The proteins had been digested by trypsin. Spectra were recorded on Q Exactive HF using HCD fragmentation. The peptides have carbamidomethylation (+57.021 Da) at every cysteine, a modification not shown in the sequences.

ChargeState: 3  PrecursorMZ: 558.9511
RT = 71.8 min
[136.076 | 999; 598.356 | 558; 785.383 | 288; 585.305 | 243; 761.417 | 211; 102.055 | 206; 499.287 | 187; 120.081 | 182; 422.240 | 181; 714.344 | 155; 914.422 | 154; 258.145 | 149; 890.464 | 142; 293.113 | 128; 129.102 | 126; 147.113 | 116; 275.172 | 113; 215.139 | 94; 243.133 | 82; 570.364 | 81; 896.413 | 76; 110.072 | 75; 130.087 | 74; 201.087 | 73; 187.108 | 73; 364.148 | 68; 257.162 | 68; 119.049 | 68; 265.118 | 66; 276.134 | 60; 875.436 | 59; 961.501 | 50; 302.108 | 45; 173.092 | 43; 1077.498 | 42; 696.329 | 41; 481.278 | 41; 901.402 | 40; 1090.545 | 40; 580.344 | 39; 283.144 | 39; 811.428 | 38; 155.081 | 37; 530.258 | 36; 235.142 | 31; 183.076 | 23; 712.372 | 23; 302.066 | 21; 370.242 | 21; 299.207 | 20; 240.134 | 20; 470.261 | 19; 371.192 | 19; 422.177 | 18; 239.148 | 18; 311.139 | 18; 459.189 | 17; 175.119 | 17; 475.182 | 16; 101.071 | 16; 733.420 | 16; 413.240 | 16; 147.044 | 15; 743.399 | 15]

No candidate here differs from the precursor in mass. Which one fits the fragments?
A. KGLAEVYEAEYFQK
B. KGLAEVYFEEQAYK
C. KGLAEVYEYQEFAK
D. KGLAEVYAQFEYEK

A fits best. Counting the matched b and y ions gives 16 for A, 8 for B, 10 for C and 8 for D.

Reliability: almost certain, 99%
Annotated peaks: {"136.076": "Imm-Y", "598.356": "b6", "785.383": "y6", "585.305": "y4", "761.417": "b7", "102.055": "Imm-E", "499.287": "b5", "120.081": "Imm-F", "422.240": "y3", "714.344": "y5", "914.422": "y7", "258.145": "y2-NH3", "890.464": "b8", "293.113": "YE internal", "129.102": "y1-H2O", "147.113": "y1", "275.172": "y2", "570.364": "a6", "896.413": "y7-H2O", "130.087": "y1-NH3", "201.087": "AE internal", "364.148": "YEA internal", "257.162": "y2-H2O", "265.118": "YE-CO internal", "276.134": "FQ internal", "961.501": "b9", "173.092": "AE-CO internal", "1077.498": "y8", "696.329": "y5-H2O", "481.278": "b5-H2O", "1090.545": "b10", "580.344": "b6-H2O", "283.144": "YF-CO internal", "183.076": "AE-H2O internal", "370.242": "b4", "299.207": "b3", "371.192": "GLAE internal", "311.139": "YF internal", "101.071": "Imm-Q", "733.420": "a7", "413.240": "LAEV internal", "743.399": "b7-H2O"}